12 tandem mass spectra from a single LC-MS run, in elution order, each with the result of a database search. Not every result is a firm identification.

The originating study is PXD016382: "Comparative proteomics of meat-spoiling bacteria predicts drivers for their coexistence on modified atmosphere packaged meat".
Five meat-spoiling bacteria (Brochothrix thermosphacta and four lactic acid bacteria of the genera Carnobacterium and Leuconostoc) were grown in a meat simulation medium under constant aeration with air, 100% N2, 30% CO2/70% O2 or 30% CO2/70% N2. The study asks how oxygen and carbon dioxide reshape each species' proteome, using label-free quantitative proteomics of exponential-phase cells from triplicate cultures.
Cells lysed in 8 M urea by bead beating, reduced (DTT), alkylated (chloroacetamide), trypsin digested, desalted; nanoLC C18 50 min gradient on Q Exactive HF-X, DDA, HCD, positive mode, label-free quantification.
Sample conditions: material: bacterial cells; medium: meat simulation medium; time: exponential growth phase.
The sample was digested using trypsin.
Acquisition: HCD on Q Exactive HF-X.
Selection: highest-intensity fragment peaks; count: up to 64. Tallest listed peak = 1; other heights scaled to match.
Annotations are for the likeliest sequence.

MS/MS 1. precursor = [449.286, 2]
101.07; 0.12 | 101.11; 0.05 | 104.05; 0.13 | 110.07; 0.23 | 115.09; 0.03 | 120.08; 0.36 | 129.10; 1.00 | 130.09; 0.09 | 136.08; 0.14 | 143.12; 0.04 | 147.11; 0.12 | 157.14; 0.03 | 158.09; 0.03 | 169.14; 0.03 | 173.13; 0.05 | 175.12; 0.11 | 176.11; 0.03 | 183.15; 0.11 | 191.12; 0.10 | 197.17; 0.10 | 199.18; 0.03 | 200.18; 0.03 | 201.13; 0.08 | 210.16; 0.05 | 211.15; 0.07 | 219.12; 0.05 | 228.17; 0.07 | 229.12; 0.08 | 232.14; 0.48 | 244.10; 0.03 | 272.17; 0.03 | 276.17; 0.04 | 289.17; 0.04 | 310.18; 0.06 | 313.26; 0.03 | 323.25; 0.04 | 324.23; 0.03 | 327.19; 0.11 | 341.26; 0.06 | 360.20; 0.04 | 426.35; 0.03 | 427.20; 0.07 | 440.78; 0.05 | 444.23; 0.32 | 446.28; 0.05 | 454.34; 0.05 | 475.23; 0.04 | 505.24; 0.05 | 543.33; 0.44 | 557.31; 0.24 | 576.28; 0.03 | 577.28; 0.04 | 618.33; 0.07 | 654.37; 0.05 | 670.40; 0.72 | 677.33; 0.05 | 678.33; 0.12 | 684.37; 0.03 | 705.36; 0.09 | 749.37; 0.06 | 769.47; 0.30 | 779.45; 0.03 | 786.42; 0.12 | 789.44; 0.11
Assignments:
y1: 175.12
y2: 232.14
y4: 444.23
y5: 557.31
y6: 670.40
y7: 769.47
b2: 228.17
b3: 341.26
b4: 454.34
y1-NH3: 158.09
y4-NH3: 427.20
b2-H2O: 210.16
b2-NH3: 211.15
b3-H2O: 323.25
b3-NH3: 324.23
a1: 101.11
a2: 200.18
a3: 313.26
a4: 426.35
prec-NH3++: 440.78
Possible identities:
1) KVILPDGR (confidence 99%)
Modified residues: none; Explained intensity: 37%; Cleavages seen: 6 of 7; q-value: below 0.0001; Order not fixed by the main ion series: P5-D6

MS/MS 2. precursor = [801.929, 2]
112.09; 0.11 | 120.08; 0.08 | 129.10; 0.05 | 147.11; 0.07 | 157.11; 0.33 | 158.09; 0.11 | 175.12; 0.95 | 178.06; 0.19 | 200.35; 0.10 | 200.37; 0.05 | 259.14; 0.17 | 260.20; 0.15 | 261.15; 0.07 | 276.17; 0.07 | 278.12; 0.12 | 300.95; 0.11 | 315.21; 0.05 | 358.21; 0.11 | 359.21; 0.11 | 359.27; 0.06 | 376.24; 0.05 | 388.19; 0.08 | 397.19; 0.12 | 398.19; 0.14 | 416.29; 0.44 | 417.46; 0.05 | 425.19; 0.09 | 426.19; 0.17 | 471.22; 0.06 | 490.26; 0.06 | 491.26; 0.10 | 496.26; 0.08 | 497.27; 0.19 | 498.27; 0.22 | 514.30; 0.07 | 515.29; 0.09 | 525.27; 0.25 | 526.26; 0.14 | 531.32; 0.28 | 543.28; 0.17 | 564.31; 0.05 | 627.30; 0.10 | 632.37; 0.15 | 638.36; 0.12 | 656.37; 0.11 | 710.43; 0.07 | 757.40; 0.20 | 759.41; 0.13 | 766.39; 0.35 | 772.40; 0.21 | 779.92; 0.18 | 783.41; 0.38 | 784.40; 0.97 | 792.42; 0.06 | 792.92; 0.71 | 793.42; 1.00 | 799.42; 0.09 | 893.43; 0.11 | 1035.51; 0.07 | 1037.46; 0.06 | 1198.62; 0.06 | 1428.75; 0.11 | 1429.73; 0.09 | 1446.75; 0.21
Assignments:
y1: 175.12
y13: 1446.75
b6: 710.43
b11: 1198.62
y1-NH3: 158.09
y3-NH3: 388.19
b9-H2O++: 491.26
prec-H2O++: 792.92
prec-NH3++: 793.42
Possible identities:
1) RPIITEASMAQTER (confidence 90%)
Modified residues: none; Explained intensity: 29%; Cleavages seen: 4 of 13; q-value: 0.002; Order not fixed by the main ion series: P2-E6, A7-Q11, T12-E13

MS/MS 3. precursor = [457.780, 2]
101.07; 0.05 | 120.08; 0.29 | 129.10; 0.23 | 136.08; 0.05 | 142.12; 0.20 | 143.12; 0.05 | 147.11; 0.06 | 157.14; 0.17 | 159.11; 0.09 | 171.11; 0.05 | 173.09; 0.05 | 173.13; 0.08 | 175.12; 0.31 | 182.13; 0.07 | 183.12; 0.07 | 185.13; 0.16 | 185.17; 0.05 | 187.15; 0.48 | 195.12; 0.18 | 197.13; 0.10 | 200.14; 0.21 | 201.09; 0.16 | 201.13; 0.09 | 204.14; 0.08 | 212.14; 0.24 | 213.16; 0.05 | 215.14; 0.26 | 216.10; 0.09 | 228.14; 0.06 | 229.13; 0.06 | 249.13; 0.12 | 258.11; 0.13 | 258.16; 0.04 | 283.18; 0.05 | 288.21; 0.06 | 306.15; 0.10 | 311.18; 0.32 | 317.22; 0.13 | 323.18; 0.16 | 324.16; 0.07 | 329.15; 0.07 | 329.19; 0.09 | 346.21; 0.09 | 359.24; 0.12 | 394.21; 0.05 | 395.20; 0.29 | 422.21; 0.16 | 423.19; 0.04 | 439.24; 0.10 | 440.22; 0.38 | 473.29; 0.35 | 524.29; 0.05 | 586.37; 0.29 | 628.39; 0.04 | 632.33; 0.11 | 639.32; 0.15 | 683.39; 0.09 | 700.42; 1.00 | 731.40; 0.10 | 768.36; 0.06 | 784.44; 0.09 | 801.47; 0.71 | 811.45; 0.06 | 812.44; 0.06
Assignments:
y1: 175.12
y2: 288.21
y3: 359.24
y4: 473.29
y5: 586.37
y6: 700.42
y7: 801.47
b2: 215.14
b3: 329.19
y6-NH3: 683.39
y7-NH3: 784.44
b2-H2O: 197.13
b3-H2O: 311.18
a2: 187.15
internal-AI-CO: 157.14
internal-AI: 185.13
internal-NL-CO: 200.14
internal-TN: 216.10
internal-NL: 228.14
Possible identities:
1) ITNLNAIR (confidence 99%)
Modified residues: none; Explained intensity: 51%; Cleavages seen: 7 of 7; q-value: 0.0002; Order not fixed by the main ion series: none

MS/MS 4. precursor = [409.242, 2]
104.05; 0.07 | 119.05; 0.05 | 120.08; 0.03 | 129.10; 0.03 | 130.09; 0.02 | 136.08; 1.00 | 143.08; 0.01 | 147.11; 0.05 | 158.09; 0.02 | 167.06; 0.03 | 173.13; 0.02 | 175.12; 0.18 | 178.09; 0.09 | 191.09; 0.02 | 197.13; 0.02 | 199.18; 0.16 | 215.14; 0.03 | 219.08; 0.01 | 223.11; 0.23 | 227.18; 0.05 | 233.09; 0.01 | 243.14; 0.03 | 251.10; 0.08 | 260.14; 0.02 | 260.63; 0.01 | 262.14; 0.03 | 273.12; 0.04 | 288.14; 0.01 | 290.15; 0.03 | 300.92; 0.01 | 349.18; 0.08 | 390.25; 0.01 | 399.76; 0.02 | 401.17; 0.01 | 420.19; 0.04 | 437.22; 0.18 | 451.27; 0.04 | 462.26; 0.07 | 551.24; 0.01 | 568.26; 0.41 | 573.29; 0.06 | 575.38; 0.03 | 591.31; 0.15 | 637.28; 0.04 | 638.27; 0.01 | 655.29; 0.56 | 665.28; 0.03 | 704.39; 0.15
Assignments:
y1: 147.11
y2: 262.14
y3: 349.18
y4: 462.26
y5: 591.31
y6: 704.39
b2: 227.18
y1-H2O: 129.10
y1-NH3: 130.09
y5-H2O: 573.29
a2: 199.18
Possible identities:
1) ILELSDK (confidence 99%)
Modified residues: none; Explained intensity: 20%; Cleavages seen: 6 of 6; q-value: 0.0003; Order not fixed by the main ion series: none

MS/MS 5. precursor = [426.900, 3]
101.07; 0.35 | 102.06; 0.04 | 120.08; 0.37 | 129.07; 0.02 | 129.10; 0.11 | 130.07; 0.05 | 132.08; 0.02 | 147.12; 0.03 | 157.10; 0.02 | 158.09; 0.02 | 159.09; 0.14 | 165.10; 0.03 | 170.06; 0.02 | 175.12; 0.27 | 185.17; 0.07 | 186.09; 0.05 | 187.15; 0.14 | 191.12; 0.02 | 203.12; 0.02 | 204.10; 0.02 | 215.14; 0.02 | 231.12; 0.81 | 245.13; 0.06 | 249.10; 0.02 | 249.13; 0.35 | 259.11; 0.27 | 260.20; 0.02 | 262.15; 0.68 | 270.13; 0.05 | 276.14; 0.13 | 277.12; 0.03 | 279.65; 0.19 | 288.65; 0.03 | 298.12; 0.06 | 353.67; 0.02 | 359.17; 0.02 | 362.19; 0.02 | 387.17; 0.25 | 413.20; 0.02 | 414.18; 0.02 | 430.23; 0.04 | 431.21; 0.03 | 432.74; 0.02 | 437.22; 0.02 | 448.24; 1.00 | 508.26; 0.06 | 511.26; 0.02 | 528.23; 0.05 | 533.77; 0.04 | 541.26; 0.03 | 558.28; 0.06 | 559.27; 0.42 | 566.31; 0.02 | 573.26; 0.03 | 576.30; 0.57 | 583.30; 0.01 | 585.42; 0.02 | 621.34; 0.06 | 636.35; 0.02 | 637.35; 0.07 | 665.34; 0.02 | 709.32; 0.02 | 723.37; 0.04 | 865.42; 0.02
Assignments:
y1: 175.12
y3: 437.22
y4: 508.26
y5: 621.34
y7++: 432.74
y9++: 533.77
y10++: 583.30
y1-NH3: 158.09
a2: 185.17
imm F: 120.08
Possible identities:
1) LVSDDKLAFDR (confidence 90%)
Modified residues: none; Explained intensity: 12%; Cleavages seen: 7 of 10; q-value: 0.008; Order not fixed by the main ion series: S3-D4, D5-K6, F9-D10

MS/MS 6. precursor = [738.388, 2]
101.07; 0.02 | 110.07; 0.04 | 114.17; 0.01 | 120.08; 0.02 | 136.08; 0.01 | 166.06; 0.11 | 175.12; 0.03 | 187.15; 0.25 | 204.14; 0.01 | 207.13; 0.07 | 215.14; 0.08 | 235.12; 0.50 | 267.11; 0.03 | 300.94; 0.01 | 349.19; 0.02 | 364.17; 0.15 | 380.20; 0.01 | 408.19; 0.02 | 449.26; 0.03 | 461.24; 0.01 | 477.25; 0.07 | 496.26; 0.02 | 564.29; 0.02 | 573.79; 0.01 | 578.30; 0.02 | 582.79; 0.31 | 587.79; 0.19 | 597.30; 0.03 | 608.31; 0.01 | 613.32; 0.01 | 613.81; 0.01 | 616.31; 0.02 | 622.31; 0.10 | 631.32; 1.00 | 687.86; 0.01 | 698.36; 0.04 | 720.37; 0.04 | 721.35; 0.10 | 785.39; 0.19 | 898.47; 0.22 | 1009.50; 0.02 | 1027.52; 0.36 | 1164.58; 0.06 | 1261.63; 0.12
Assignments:
y1: 175.12
y3: 349.19
y4: 496.26
y5: 597.30
y6: 698.36
y7: 785.39
y8: 898.47
y9: 1027.52
y10: 1164.58
y10++: 582.79
y11: 1261.63
y11++: 631.32
y12++: 687.86
b2: 215.14
b4: 449.26
b5: 578.30
y9-H2O: 1009.50
y10-H2O++: 573.79
y11-H2O++: 622.31
a2: 187.15
internal-PH-CO: 207.13
internal-PH: 235.12
internal-HE: 267.11
internal-PHE: 364.17
internal-HEI: 380.20
internal-IPHE: 477.25
internal-PHEIS: 564.29
imm H: 110.07
imm F: 120.08
Possible identities:
1) TIPHEISTTFSSR (confidence 99%)
Modified residues: none; Explained intensity: 87%; Cleavages seen: 11 of 12; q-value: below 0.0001; Order not fixed by the main ion series: none

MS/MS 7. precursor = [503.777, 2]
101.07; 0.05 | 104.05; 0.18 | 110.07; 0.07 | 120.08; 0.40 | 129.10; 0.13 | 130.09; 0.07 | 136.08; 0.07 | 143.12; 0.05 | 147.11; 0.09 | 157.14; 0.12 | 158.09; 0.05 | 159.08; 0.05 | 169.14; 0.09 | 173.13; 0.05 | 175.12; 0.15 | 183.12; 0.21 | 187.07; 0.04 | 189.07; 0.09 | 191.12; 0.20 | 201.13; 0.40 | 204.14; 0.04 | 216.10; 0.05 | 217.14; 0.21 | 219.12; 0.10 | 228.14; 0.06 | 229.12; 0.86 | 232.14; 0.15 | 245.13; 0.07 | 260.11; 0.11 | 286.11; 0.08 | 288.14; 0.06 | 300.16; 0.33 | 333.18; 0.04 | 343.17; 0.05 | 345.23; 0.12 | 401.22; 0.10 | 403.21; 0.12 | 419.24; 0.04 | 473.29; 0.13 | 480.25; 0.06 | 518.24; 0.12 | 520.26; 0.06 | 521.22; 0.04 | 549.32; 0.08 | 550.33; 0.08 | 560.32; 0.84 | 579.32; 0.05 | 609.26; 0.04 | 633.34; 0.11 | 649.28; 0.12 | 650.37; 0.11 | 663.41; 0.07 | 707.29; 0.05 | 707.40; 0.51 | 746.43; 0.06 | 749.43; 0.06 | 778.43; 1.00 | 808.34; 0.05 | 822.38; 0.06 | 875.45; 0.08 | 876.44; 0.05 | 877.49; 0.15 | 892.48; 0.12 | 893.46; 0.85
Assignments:
y1: 175.12
y2: 232.14
y3: 345.23
y4: 473.29
y5: 560.32
y6: 707.40
y7: 778.43
y8: 893.46
b2: 229.12
b3: 300.16
y1-NH3: 158.09
y8-H2O: 875.45
y8-NH3: 876.44
a2: 201.13
internal-DA-CO: 159.08
internal-DA: 187.07
internal-AF-CO: 191.12
internal-SQ: 216.10
internal-AF: 219.12
imm Q: 101.07
imm F: 120.08
Possible identities:
1) IDAFSQIGR (confidence 99%)
Modified residues: none; Explained intensity: 63%; Cleavages seen: 8 of 8; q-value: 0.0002; Order not fixed by the main ion series: none

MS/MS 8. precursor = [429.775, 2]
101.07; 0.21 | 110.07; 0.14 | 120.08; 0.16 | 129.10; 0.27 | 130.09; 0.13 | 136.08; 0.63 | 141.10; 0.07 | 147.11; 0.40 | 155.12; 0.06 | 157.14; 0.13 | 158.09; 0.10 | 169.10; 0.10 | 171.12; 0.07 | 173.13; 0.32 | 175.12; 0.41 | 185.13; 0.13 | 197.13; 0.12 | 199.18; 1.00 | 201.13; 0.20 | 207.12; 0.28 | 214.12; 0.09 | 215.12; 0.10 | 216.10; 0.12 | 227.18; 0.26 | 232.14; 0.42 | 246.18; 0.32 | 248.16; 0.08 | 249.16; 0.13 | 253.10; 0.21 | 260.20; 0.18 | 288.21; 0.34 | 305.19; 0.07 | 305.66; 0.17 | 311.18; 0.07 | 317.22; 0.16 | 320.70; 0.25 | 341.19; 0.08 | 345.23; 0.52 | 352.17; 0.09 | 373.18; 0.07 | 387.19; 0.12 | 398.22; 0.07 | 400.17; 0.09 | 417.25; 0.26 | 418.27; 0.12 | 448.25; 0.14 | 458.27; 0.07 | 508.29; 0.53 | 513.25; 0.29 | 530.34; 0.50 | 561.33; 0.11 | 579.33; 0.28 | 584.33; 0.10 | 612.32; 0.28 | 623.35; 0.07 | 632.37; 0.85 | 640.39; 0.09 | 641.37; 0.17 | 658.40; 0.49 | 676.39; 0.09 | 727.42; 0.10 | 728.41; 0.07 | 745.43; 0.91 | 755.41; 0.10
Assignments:
y1: 147.11
y2: 246.18
y4: 448.25
y5: 561.33
y6: 632.37
b2: 227.18
y1-H2O: 129.10
y1-NH3: 130.09
a2: 199.18
Possible identities:
1) LIALSDVK (confidence 99%)
Modified residues: none; Explained intensity: 24%; Cleavages seen: 5 of 7; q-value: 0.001; Order not fixed by the main ion series: S5-D6
Apparently also in the isolation window: LFHDVPAYIGR/3 at m/z 429.91, with y1 175.12, y2 232.14, y3 345.23, b3 398.22, y4 508.29, b4 513.25, y5 579.33, b5 612.32, y6 676.39

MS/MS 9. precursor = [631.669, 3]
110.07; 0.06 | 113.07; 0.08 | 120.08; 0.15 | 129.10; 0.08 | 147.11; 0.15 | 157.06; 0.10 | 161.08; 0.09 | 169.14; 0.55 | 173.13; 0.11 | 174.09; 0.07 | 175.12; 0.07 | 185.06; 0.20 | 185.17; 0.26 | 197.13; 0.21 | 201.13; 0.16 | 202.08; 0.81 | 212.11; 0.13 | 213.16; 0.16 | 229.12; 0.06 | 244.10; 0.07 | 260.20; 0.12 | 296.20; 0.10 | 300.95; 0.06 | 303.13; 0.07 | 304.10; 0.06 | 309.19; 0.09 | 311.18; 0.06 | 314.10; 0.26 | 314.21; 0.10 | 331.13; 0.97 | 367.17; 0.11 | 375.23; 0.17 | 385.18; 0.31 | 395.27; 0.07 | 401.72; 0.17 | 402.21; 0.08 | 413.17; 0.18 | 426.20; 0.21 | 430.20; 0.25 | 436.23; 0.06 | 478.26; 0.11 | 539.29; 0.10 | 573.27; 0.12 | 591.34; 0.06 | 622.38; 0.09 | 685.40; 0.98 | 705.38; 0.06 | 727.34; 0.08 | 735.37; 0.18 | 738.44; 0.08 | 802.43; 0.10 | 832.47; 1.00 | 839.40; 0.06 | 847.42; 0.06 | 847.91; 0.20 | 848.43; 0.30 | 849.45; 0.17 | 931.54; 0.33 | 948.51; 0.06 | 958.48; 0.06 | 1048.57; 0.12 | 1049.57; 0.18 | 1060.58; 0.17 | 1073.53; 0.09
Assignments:
y1: 175.12
y5: 591.34
y6: 705.38
y7: 802.43
y7++: 401.72
y7-CH4SO: 738.44
y8-H2O++: 436.23
imm H: 110.07
imm F: 120.08
Possible identities:
1) VAAYHFTTLSPNIGM(ox)VR (confidence 90%)
Modified residues: oxidation on M15; Explained intensity: 7%; Cleavages seen: 4 of 16; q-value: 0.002; Order not fixed by the main ion series: V1-S10, I13-V16

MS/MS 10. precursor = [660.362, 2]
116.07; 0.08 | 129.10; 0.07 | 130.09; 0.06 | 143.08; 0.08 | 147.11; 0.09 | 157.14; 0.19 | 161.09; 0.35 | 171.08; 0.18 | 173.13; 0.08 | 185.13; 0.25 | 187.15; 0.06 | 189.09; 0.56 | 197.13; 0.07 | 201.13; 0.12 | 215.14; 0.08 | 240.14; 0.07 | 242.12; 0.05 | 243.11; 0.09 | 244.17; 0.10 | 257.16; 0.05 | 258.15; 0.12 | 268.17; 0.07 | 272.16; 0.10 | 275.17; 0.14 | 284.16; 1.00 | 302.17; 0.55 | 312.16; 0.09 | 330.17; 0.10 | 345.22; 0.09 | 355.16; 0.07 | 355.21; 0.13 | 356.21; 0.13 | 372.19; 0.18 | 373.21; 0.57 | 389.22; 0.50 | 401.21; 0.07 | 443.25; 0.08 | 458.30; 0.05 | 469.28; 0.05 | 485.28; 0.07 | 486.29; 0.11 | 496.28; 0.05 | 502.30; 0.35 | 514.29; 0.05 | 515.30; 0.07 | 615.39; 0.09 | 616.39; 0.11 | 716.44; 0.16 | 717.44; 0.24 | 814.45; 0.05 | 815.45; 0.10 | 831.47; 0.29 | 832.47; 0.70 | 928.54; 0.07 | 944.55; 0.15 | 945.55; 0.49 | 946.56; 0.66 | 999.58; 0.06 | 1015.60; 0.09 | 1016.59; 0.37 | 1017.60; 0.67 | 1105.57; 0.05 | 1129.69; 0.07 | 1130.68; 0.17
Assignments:
y1: 147.11
y2: 244.17
y9: 1105.57
b2: 215.14
y1-NH3: 130.09
b2-H2O: 197.13
b3-H2O: 268.17
a2: 187.15
Possible identities:
1) LTAFQSEWLPK (confidence 50%)
2) NGMALKVMNVNK with an M+1 precursor (confidence 15%)
The fragments do not clearly separate these candidates.

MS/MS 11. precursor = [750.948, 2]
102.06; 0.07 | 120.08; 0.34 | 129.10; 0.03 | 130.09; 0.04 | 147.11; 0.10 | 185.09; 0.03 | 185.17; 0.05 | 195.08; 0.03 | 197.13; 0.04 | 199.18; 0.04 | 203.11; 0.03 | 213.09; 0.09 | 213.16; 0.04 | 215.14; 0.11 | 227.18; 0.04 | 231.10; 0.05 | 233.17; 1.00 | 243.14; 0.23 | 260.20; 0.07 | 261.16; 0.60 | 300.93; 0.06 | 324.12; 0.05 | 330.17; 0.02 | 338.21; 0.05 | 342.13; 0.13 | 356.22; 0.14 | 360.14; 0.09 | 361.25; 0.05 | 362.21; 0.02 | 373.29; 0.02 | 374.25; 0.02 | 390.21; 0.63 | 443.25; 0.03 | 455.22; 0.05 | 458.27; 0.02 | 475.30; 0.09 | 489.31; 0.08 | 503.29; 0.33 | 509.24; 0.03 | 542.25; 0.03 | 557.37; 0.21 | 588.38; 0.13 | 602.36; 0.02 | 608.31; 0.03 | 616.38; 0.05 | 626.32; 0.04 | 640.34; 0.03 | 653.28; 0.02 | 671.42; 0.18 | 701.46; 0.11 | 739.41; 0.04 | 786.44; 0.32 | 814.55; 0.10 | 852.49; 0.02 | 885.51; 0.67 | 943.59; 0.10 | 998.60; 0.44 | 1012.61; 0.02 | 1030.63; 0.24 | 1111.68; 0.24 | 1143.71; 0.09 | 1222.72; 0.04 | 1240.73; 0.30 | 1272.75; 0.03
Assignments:
y1: 147.11
y2: 260.20
y3: 373.29
y5: 557.37
y6: 671.42
y7: 786.44
y8: 885.51
y9: 998.60
y10: 1111.68
y11: 1240.73
b2: 261.16
b3: 390.21
b4: 503.29
b5: 616.38
y1-H2O: 129.10
y1-NH3: 130.09
y11-H2O: 1222.72
a2: 233.17
a3: 362.21
a4: 475.30
a5: 588.38
internal-PS: 185.09
internal-IV-CO: 185.17
internal-LI-CO: 199.18
internal-IV: 213.16
internal-IE-CO: 215.14
internal-LI: 227.18
internal-IE: 243.14
internal-IEL-H2O: 338.21
internal-IEL: 356.22
imm E: 102.06
imm F: 120.08
Possible identities:
1) FIELIVDNPSLLK (confidence 99%)
Modified residues: none; Explained intensity: 79%; Cleavages seen: 10 of 12; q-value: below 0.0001; Order not fixed by the main ion series: F1-I2, P9-S10

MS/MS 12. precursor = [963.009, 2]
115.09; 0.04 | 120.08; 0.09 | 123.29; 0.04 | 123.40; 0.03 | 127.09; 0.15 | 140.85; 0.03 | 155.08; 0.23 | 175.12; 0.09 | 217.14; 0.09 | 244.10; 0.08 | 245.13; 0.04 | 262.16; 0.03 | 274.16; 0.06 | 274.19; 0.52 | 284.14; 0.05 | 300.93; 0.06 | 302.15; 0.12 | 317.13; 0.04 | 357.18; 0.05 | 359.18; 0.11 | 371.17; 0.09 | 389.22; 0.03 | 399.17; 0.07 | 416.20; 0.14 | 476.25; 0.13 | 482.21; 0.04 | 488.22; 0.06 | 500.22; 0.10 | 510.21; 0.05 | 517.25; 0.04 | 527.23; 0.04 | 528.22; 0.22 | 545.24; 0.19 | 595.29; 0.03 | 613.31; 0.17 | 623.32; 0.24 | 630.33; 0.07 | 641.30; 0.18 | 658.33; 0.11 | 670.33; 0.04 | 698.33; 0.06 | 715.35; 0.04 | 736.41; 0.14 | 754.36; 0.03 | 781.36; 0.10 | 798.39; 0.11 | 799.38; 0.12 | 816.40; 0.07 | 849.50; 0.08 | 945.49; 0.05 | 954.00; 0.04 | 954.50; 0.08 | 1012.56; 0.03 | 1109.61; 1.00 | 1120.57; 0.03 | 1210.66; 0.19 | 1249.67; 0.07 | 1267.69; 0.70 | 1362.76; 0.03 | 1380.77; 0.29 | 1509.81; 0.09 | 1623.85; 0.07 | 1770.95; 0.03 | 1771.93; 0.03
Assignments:
y1: 175.12
y2: 274.19
y3: 389.22
y4: 476.25
y5: 623.32
y6: 736.41
y7: 849.50
y8: 1012.56
y9: 1109.61
y10: 1210.66
y11: 1267.69
y12: 1380.77
y13: 1509.81
y14: 1623.85
b2: 155.08
b3: 302.15
b4: 416.20
b5: 545.24
b6: 658.33
b7: 715.35
b8: 816.40
y11-H2O: 1249.67
y12-H2O: 1362.76
b3-H2O: 284.14
b4-NH3: 399.17
b5-H2O: 527.23
b5-NH3: 528.22
b6-NH3: 641.30
b7-NH3: 698.33
b8-H2O: 798.39
b8-NH3: 799.38
a2: 127.09
a3: 274.16
a5: 517.25
a6: 630.33
prec-H2O++: 954.00
internal-PF-CO: 217.14
internal-NE: 244.10
internal-PF: 245.13
internal-NEL: 357.18
internal-PFN: 359.18
internal-PFNE: 488.22
imm F: 120.08
prec-H2O++ iso1: 954.50
Possible identities:
1) GPFNELGTPYLLFSDVR (confidence 99%)
Modified residues: none; Explained intensity: 86%; Cleavages seen: 15 of 16; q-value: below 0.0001; Order not fixed by the main ion series: G1-P2